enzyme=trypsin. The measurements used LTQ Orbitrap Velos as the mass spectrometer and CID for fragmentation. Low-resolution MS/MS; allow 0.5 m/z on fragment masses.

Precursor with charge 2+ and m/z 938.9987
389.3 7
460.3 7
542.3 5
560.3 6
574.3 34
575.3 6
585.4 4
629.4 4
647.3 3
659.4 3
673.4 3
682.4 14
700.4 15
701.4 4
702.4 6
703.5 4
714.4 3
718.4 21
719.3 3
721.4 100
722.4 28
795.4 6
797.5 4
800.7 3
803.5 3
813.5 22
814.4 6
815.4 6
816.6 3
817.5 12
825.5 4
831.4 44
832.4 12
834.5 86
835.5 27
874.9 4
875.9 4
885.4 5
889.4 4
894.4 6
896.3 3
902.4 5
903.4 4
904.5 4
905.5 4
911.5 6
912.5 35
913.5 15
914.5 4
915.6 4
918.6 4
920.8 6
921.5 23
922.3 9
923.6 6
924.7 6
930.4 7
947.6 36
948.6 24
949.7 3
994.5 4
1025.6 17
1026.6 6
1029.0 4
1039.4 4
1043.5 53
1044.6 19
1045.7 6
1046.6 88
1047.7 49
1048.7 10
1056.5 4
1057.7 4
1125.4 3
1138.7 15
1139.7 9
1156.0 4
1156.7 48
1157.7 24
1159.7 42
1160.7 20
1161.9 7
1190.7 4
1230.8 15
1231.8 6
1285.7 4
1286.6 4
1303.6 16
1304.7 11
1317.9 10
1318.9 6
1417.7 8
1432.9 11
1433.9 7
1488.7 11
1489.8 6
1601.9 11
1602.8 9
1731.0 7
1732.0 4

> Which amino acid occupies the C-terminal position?
Lysine (K)

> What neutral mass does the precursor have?
1875.983 Da, where the mass equals 2 times (m/z − 1.00728).

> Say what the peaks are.
389.3 y3 +IEK, 460.3 y4 +A, 574.3 y5 +N, 721.4 y6 +F, 834.5 y7 +I, 947.6 y8 +L, 1046.6 y9 +V, 1159.7 y10 +I, 1230.8 y11 +A, 1317.9 y12 +S, 1432.9 y13 +D, 560.3 b5, 647.3 b6 +S, 718.4 b7 +A, 831.4 b8 +I, 930.4 b9 +V, 1043.5 b10 +L, 1156.7 b11 +I, 1303.6 b12 +F, 1417.7 b13 +N, 1488.7 b14 +A, 1601.9 b15 +I, 817.5 y7-NH3, 542.3 b5-H2O, 629.4 b6-H2O, 700.4 b7-H2O, 813.5 b8-H2O, 912.5 b9-H2O, 1025.6 b10-H2O, 1138.7 b11-H2O, 1285.7 b12-H2O, 902.4 a9, 575.3 y5 M+1, 701.4 b7-H2O M+1, 719.3 b7 M+1, 722.4 y6 M+1, 814.4 b8-H2O M+1, 832.4 b8 M+1, 835.5 y7 M+1, 913.5 b9-H2O M+1, 948.6 y8 M+1, 1026.6 b10-H2O M+1, 1044.6 b10 M+1, 1047.7 y9 M+1, 1139.7 b11-H2O M+1, 1157.7 b11 M+1, 1160.7 y10 M+1, 1231.8 y11 M+1, 1304.7 b12 M+1, 1318.9 y12 M+1, 1433.9 y13 M+1, 1489.8 b14 M+1, 1602.8 b15 M+1

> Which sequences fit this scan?
ESDLDSAIVLIFNAIEK - firm

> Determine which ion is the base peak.
The ion y6 gives the peak at m/z 721.4; it corresponds to the last 6 residues (FNAIEK), charge 1+.

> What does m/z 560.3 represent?
The ion at m/z 560.3 is b5, corresponding to the first 5 residues (ESDLD), charge 1+.